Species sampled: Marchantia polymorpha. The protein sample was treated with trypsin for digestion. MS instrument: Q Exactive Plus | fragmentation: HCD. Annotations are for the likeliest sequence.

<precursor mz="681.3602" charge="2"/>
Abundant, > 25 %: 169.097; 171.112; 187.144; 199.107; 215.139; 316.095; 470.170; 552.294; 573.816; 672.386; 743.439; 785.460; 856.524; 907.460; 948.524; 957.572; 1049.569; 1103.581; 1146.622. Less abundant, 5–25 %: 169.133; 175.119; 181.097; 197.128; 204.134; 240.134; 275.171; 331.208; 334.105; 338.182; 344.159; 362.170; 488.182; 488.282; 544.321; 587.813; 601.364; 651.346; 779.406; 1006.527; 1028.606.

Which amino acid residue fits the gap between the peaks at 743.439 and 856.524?
Gap: 113.085 | Match: leucine or isoleucine (L/I) | Residue mass: 113.084

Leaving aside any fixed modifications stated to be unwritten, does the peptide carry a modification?
Yes, the following: oxidation on M3.

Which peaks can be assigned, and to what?
204.134 → y(2)+
275.171 → y(3)+
488.282 → y(5)+
601.364 → y(6)+
743.439 → y(8)+
856.524 → y(9)+
957.572 → y(10)+
1028.606 → y(11)+
334.105 → b(3)+
316.095 → b(3)-H2O+
488.182 → b(5)-H2O+

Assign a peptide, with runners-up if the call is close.
EGM[+15.9949]ATLAALNVAGK (99%)
Likely interfering peptide: ITPTYIQNVGVR (2+), giving y(1)+ 175.119, b(2)+ 215.139, y(3)+ 331.208, y(5)+ 544.321, y(7)+ 785.460, y(8)+ 948.524, y(9)+ 1049.569, y(10)+ 1146.622